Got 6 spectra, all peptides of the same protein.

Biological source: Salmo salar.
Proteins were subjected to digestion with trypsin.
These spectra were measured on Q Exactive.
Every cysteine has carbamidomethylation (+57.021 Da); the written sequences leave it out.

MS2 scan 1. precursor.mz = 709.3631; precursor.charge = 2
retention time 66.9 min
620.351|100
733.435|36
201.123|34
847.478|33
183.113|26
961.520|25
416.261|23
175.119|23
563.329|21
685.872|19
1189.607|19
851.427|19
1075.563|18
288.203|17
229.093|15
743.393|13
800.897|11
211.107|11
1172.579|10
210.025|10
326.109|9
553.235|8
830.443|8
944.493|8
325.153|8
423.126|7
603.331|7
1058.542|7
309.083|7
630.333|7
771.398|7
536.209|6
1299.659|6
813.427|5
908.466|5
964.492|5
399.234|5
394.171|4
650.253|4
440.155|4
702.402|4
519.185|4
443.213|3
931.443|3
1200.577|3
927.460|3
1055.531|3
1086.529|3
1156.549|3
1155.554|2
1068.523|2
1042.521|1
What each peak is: 175.119 -> y1, 288.203 -> y2, 416.261 -> y3, 563.329 -> y4, 620.351 -> y5, 733.435 -> y6, 847.478 -> y7, 961.520 -> y8, 1075.563 -> y9, 1189.607 -> y10, 399.234 -> y3-NH3, 830.443 -> y7-NH3, 944.493 -> y8-NH3, 1058.542 -> y9-NH3, 1172.579 -> y10-NH3, 211.107 -> b2-H2O, 325.153 -> b3-H2O, 553.235 -> b5-H2O, 201.123 -> a2, 229.093 -> NN internal
Match: EVNNNNLGFQLR
Probability: 0.99

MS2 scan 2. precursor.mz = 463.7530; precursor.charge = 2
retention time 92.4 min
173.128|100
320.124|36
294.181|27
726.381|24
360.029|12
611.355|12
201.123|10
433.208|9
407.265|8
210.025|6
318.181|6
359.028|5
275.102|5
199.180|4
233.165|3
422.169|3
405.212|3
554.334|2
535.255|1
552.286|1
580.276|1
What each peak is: 294.181 -> y2, 407.265 -> y3, 554.334 -> y4, 611.355 -> y5, 726.381 -> y6, 201.123 -> b2, 173.128 -> a2, 318.181 -> GFL internal, 320.124 -> DGF internal, 433.208 -> LDGF internal
Match: SLDGFLFK
Probability: 0.99

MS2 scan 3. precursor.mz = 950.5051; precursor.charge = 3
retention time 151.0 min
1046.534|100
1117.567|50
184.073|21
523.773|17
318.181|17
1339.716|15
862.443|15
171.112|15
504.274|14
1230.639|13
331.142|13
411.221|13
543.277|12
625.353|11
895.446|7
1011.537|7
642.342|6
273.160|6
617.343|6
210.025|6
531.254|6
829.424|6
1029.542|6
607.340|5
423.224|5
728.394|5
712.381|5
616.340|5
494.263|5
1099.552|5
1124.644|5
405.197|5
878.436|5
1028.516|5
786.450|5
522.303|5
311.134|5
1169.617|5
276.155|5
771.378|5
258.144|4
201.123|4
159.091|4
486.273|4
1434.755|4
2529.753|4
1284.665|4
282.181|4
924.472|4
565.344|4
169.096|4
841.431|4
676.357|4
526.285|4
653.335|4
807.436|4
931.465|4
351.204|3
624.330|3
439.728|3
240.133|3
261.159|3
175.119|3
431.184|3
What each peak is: 276.155 -> y2, 405.197 -> y3, 504.274 -> y4, 617.343 -> y5, 862.443 -> y8, 1046.534 -> y10, 523.773 -> y10^2, 1117.567 -> y11, 1230.639 -> y12, 1434.755 -> y14, 171.112 -> b2, 318.181 -> b3, 486.273 -> b5, 728.394 -> b7, 1029.542 -> b10, 258.144 -> y2-H2O, 423.224 -> y8-NH3^2, 931.465 -> y9-H2O, 1028.516 -> y10-H2O, 1099.552 -> y11-H2O, 1011.537 -> b10-H2O, 1124.644 -> b11-H2O, 1284.665 -> b12-H2O, 169.096 -> PA internal, 201.123 -> LS internal, 261.159 -> FI internal, 282.181 -> PAI internal, 331.142 -> CLG internal, 411.221 -> PAIE internal, 543.277 -> PSGSTI internal, 625.353 -> PAIETL internal
Match: AVFPAIETLSICLGFIAPSGSTIVEEK
Probability: 0.99

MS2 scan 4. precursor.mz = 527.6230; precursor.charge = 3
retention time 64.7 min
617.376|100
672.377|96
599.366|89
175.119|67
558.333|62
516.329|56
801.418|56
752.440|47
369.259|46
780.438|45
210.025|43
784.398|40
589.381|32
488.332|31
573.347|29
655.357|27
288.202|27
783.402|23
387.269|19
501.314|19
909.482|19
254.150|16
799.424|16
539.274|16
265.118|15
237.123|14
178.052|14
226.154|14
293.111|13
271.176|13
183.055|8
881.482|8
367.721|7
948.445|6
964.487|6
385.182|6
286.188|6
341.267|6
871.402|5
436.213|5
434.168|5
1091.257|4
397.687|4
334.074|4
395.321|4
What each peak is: 175.119 -> y1, 288.202 -> y2, 387.269 -> y3, 501.314 -> y4, 558.333 -> y5, 672.377 -> y6, 801.418 -> y7, 964.487 -> y8, 369.259 -> b3, 516.329 -> b4, 617.376 -> b5, 780.438 -> b6, 909.482 -> b7, 271.176 -> y2-NH3, 655.357 -> y6-NH3, 783.402 -> y7-H2O, 784.398 -> y7-NH3, 599.366 -> b5-H2O, 341.267 -> a3, 488.332 -> a4, 589.381 -> a5, 752.440 -> a6, 881.482 -> a7, 237.123 -> TY-CO internal, 265.118 -> TY internal, 293.111 -> YE internal, 385.182 -> NGNV internal
Match: RVLFTYENGNVLR
Probability: 0.99

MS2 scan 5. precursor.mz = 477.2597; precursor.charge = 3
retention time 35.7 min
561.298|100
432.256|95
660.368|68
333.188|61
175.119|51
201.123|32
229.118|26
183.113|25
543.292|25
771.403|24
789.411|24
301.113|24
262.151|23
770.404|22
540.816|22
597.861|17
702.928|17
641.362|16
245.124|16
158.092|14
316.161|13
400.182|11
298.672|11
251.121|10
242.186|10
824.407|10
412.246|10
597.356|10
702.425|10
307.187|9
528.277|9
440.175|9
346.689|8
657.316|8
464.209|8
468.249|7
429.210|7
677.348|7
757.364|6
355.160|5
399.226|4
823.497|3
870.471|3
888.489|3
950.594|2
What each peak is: 175.119 -> y1, 262.151 -> y2, 333.188 -> y3, 432.256 -> y4, 561.298 -> y5, 660.368 -> y6, 789.411 -> y7, 242.186 -> b2, 641.362 -> b6, 770.404 -> b7, 158.092 -> y1-NH3, 245.124 -> y2-NH3, 316.161 -> y3-NH3, 543.292 -> y5-H2O, 771.403 -> y7-H2O, 870.471 -> y8-H2O, 528.277 -> y10-H2O^2, 201.123 -> VE-CO internal, 229.118 -> VE internal, 301.113 -> DGQ internal, 399.226 -> VEVA internal, 400.182 -> DGQV internal, 429.210 -> KDGQ internal
Match: IKDGQVEVEVASR
Probability: 0.99

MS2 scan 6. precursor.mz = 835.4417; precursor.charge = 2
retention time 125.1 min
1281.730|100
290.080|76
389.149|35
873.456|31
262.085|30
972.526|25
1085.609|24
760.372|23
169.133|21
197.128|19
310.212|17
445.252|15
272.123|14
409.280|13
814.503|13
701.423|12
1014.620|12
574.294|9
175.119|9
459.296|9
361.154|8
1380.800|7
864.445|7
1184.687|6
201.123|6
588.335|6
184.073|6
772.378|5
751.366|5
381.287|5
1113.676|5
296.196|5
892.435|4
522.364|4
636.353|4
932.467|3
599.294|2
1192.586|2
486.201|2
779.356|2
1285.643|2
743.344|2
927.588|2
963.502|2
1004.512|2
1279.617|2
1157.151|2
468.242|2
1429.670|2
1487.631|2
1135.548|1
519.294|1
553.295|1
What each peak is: 175.119 -> y1, 445.252 -> y4, 574.294 -> y5, 760.372 -> y6, 873.456 -> y7, 972.526 -> y8, 1085.609 -> y9, 1184.687 -> y10, 1281.730 -> y11, 1380.800 -> y12, 290.080 -> b2, 389.149 -> b3, 486.201 -> b4, 743.344 -> y6-NH3, 262.085 -> a2, 361.154 -> a3, 169.133 -> VP-CO internal, 197.128 -> VP internal, 272.123 -> EAA internal, 296.196 -> VPV internal, 310.212 -> PVL internal, 409.280 -> VPVL internal, 522.364 -> PVLVL internal
Match: CEVPVLVLWEAAQR
Probability: 0.99

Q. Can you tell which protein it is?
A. Uncharacterized protein (LOC106570873, A0ABM3CXL7).